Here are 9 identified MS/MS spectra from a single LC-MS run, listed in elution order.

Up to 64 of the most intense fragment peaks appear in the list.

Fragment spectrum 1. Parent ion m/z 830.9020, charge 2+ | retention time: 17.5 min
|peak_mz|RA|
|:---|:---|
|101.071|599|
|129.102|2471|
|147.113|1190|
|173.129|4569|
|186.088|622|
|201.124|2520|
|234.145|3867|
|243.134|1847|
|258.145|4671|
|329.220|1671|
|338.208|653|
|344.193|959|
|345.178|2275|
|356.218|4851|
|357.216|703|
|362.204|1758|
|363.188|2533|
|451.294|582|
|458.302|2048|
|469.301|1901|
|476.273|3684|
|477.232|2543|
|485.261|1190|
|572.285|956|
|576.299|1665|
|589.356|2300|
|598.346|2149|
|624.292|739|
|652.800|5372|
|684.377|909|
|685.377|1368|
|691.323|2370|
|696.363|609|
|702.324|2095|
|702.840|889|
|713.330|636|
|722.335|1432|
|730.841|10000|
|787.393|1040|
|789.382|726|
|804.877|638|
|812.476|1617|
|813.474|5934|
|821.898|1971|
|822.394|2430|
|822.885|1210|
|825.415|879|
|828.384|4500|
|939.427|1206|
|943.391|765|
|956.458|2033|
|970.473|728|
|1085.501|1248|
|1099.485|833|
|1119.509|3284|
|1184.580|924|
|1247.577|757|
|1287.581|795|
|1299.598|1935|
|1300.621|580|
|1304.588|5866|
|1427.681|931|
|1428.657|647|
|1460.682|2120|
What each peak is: 147.113 -> y1, 234.145 -> y2, 362.204 -> y3, 477.232 -> y4, 576.299 -> y5, 691.323 -> y6, 828.384 -> y7, 956.458 -> y8, 1119.509 -> y9, 1247.577 -> y10, 624.292 -> y10++, 1304.588 -> y11, 652.800 -> y11++, 702.324 -> y12++, 1460.682 -> y13, 730.841 -> y13++, 787.393 -> y14++, 201.124 -> b2, 258.145 -> b3, 357.216 -> b4, 970.473 -> b9, 1085.501 -> b10, 1184.580 -> b11, 1299.598 -> b12, 1427.681 -> b13, 129.102 -> y1-H2O, 344.193 -> y3-H2O, 345.178 -> y3-NH3, 939.427 -> y8-NH3, 1287.581 -> y11-NH3, 722.335 -> y13-NH3++, 173.129 -> a2, 329.220 -> a4, 821.898 -> prec-H2O++, 822.394 -> prec-NH3++, 186.088 -> GQ internal, 101.071 -> Imm-Q
Possible sequences:
- SIGVGQYQHDVDQSK: 99%

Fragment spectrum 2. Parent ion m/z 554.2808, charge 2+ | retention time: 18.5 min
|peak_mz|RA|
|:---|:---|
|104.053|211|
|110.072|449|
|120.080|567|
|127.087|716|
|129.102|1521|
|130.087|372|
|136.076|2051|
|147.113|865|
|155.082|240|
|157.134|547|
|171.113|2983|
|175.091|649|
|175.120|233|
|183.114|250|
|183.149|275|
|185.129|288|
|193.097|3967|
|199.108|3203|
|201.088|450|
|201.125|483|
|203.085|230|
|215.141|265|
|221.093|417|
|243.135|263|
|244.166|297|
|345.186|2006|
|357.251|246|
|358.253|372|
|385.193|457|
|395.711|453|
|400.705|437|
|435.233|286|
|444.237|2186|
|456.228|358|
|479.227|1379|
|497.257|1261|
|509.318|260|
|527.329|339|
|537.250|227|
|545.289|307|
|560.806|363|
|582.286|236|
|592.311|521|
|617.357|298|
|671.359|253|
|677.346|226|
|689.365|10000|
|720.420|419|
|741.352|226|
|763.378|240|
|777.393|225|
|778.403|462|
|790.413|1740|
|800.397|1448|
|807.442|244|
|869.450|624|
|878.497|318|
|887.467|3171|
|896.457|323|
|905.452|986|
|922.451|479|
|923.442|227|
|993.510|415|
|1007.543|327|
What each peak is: 147.113 -> y1, 479.227 -> y4, 592.311 -> y5, 689.365 -> y6, 345.186 -> y6++, 790.413 -> y7, 395.711 -> y7++, 887.467 -> y8, 444.237 -> y8++, 221.093 -> b2, 129.102 -> y1-H2O, 130.087 -> y1-NH3, 671.359 -> y6-H2O, 869.450 -> y8-H2O, 435.233 -> y8-H2O++, 193.097 -> a2, 171.113 -> PT-CO internal, 199.108 -> PT internal, 385.193 -> PIC[+71.0371] internal, 456.228 -> PIC[+71.0371]A internal, 136.076 -> Imm-Y
Possible sequences:
- GYPTPIC[+71.0371]ASK: 90%

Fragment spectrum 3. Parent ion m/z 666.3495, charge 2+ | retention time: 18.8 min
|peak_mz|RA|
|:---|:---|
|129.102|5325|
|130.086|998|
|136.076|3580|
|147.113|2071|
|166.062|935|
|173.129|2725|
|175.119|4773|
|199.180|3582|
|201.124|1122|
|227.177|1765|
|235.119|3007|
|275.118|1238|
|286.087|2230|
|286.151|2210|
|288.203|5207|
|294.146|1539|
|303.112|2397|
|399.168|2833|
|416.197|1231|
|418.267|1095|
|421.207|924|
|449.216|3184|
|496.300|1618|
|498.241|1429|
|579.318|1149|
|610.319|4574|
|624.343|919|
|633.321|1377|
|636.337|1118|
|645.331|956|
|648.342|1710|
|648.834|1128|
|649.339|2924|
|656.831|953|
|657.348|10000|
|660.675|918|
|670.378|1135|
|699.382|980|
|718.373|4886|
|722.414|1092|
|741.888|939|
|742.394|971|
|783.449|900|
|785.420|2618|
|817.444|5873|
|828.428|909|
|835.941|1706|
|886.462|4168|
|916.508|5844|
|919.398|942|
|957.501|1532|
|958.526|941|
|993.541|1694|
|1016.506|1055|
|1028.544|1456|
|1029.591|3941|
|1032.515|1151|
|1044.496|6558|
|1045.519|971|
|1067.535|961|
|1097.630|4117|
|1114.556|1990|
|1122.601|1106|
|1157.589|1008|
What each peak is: 147.113 -> y1, 418.267 -> y4, 718.373 -> y7, 817.444 -> y8, 916.508 -> y9, 1029.591 -> y10, 303.112 -> b2, 416.197 -> b3, 129.102 -> y1-H2O, 130.086 -> y1-NH3, 286.087 -> b2-NH3, 399.168 -> b3-NH3, 498.241 -> b4-NH3, 275.118 -> a2, 657.348 -> prec-H2O++
Possible sequences:
- QC[+71.0371]IVVANDATVK: 90%

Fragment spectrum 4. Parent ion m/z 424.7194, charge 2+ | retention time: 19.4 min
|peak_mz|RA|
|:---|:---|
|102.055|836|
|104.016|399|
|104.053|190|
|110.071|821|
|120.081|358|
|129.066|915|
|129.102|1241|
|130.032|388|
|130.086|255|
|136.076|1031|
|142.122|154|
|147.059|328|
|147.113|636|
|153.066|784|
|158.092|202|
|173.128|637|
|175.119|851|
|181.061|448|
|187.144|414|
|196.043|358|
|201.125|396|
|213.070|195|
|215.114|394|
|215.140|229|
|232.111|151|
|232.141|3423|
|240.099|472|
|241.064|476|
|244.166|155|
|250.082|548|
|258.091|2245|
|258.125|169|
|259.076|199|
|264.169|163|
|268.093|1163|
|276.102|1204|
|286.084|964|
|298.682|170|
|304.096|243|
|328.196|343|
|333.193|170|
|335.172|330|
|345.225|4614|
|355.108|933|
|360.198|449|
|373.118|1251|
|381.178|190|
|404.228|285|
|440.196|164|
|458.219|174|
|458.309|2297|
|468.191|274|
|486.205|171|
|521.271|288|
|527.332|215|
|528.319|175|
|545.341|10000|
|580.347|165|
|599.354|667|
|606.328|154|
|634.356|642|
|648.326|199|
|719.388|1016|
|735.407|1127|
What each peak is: 175.119 -> y1, 232.141 -> y2, 345.225 -> y3, 458.309 -> y4, 545.341 -> y5, 719.388 -> y6, 360.198 -> y6++, 304.096 -> b2, 158.092 -> y1-NH3, 215.114 -> y2-NH3, 328.196 -> y3-NH3, 527.332 -> y5-H2O, 528.319 -> y5-NH3, 264.169 -> y5-H2O++, 286.084 -> b2-H2O, 373.118 -> b3-H2O, 486.205 -> b4-H2O, 102.055 -> a1, 276.102 -> a2, 173.128 -> SL-CO internal, 201.125 -> SL internal
Possible sequences:
- EC[+71.0371]SLLGR: 90%

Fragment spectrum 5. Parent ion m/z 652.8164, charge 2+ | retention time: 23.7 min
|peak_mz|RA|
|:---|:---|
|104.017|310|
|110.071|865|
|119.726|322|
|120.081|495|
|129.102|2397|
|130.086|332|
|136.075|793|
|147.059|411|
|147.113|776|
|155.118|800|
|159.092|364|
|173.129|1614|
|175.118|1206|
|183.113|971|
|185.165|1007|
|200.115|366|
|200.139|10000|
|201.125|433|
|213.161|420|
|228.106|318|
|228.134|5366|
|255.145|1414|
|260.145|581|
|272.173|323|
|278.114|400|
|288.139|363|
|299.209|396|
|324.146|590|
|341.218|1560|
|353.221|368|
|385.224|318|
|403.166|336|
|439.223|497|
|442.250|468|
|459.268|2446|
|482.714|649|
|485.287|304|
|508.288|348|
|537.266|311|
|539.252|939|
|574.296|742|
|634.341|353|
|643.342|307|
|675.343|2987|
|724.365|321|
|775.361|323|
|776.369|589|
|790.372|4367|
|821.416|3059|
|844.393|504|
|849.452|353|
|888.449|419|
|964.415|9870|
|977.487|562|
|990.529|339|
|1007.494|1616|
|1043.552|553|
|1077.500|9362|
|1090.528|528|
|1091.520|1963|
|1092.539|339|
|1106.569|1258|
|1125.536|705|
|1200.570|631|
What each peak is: 175.118 -> y1, 459.268 -> y4, 574.296 -> y5, 675.343 -> y6, 790.372 -> y7, 964.415 -> y8, 482.714 -> y8++, 1077.500 -> y9, 539.252 -> y9++, 228.134 -> b2, 341.218 -> b3, 200.139 -> a2, 260.145 -> LC[+71.0371]-CO internal, 288.139 -> LC[+71.0371] internal, 403.166 -> LC[+71.0371]D internal
Possible sequences:
- NILC[+71.0371]DTDGNIR: 90%

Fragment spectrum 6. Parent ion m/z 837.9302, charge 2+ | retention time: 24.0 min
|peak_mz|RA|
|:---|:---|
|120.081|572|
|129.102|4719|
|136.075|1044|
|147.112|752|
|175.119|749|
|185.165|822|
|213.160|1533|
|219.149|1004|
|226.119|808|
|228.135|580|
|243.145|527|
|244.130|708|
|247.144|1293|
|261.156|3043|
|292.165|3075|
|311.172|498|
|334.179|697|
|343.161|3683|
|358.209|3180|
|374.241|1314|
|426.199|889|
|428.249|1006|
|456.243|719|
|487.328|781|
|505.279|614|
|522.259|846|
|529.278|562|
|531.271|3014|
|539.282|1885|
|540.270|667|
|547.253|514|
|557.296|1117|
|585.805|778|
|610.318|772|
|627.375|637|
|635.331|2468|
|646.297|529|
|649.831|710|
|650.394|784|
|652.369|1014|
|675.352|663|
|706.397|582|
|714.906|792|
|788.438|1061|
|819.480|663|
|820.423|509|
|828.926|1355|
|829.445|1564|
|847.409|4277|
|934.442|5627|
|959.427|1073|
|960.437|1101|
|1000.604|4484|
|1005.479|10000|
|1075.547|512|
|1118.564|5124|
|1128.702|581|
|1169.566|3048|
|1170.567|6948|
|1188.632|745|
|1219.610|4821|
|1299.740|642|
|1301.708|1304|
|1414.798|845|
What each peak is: 175.119 -> y1, 635.331 -> y6, 847.409 -> y8, 934.442 -> y9, 1005.479 -> y10, 1118.564 -> y11, 1219.610 -> y12, 343.161 -> b3, 456.243 -> b4, 557.296 -> b5, 539.282 -> b5-H2O, 540.270 -> b5-NH3, 652.369 -> b6-H2O, 428.249 -> a4, 828.926 -> prec-H2O++, 228.135 -> NL internal
Possible sequences:
- LDNLTIASPDMGGSKR: 99%

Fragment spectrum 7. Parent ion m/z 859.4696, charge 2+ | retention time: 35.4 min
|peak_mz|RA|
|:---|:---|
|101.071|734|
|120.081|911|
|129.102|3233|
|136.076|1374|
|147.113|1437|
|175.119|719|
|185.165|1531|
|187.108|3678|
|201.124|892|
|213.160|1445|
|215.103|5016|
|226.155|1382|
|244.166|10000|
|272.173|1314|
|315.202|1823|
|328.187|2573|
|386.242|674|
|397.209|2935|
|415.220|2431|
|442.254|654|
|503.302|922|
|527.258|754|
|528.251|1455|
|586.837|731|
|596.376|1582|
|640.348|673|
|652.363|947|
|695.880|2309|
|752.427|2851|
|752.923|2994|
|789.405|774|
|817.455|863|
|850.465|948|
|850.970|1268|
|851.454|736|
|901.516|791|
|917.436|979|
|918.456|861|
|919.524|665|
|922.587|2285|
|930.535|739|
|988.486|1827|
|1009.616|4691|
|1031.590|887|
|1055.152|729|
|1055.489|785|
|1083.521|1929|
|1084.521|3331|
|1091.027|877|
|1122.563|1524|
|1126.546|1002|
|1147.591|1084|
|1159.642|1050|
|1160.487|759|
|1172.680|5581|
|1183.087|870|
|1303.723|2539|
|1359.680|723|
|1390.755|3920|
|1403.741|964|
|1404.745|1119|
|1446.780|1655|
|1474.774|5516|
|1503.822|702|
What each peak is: 147.113 -> y1, 244.166 -> y2, 315.202 -> y3, 386.242 -> y4, 596.376 -> y6, 922.587 -> y9, 1009.616 -> y10, 1172.680 -> y11, 586.837 -> y11++, 1303.723 -> y12, 652.363 -> y12++, 1390.755 -> y13, 695.880 -> y13++, 1503.822 -> y14, 752.427 -> y14++, 215.103 -> b2, 328.187 -> b3, 415.220 -> b4, 1122.563 -> b10, 1403.741 -> b13, 1474.774 -> b14, 129.102 -> y1-H2O, 226.155 -> y2-H2O, 397.209 -> b4-H2O, 528.251 -> b5-H2O, 187.108 -> a2, 1446.780 -> a14, 850.465 -> prec-H2O++, 185.165 -> VL-CO internal, 201.124 -> LS internal, 213.160 -> VL internal, 136.076 -> Imm-Y, 752.923 -> y14++ 13C, 850.970 -> prec-H2O++ 13C, 1404.745 -> b13 13C
Possible sequences:
- DVLSMYSGLRPLAAPK: 99%

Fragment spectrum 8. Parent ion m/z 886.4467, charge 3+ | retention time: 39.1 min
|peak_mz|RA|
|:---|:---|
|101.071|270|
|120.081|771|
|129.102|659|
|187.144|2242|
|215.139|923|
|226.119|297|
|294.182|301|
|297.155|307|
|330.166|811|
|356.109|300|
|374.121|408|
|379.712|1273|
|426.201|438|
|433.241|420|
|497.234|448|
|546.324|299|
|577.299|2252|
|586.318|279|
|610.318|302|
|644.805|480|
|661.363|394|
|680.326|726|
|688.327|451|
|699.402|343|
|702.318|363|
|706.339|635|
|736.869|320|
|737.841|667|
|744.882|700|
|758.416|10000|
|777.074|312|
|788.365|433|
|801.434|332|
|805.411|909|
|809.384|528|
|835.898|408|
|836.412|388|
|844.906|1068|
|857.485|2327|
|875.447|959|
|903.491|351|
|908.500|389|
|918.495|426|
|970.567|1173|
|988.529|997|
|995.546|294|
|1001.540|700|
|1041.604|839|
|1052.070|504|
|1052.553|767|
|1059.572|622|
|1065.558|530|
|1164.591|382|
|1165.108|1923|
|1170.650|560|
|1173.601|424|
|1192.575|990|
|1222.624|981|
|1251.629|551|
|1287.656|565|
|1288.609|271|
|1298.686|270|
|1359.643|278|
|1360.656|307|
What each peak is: 294.182 -> y2, 577.299 -> y5, 706.339 -> y6, 805.411 -> y7, 918.495 -> y8, 1065.558 -> y9, 1251.629 -> y11, 215.139 -> b2, 586.318 -> b5, 699.402 -> b6, 903.491 -> b8, 1164.591 -> b10, 129.102 -> y1-H2O, 688.327 -> y6-H2O, 788.365 -> b14-NH3++, 187.144 -> a2, 101.071 -> Imm-Q, 120.081 -> Imm-F
Possible sequences:
- LTNKELGFFNNQGEFIVEPGEFK: 99%

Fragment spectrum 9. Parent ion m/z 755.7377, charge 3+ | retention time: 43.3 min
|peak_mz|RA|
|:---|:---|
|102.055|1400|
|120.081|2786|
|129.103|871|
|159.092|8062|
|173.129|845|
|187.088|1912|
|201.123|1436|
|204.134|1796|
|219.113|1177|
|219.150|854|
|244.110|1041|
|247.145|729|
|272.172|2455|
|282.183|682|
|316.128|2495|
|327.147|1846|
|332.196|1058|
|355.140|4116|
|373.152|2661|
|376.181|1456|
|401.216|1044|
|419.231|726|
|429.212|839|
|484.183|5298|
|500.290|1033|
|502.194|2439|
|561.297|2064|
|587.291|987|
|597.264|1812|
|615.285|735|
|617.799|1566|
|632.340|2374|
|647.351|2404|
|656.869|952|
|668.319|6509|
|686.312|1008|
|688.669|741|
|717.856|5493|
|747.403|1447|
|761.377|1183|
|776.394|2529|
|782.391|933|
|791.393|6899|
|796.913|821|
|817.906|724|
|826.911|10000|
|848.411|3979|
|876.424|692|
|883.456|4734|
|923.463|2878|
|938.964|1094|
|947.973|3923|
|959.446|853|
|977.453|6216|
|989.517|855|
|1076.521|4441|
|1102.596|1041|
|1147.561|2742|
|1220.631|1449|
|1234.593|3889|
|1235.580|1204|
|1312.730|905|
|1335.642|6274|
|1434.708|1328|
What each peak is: 272.172 -> y2, 401.216 -> y3, 647.351 -> y5, 776.394 -> y6, 923.463 -> y7, 1220.631 -> y10, 201.123 -> b2, 561.297 -> b5, 883.456 -> b15++, 282.183 -> b3-H2O, 173.129 -> a2, 102.055 -> Imm-E, 120.081 -> Imm-F
Possible sequences:
- VTVNFIKNEPSLFEFVEPR: 99%
Another precursor seems to contribute: EGWELAFVTSAVESEAGKGDGK [z=3] - 204.134 -> y2, 373.152 -> b3, 376.181 -> y4, 502.194 -> b4, 632.340 -> y7, 686.312 -> b6, 761.377 -> y8, 848.411 -> y9, 977.453 -> y10, 1076.521 -> y11, 1147.561 -> y12, 1234.593 -> y13, 1335.642 -> y14, 1434.708 -> y15

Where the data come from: Species in the dataset: Cellulophaga lytica and Pseudosulfitobacter pseudonitzschiae. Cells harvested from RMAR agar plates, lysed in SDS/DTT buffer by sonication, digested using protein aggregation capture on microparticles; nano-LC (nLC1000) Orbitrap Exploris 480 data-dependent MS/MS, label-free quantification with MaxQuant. Peptides were produced with trypsin as the protease. Run on Orbitrap Exploris 480, fragmented with HCD.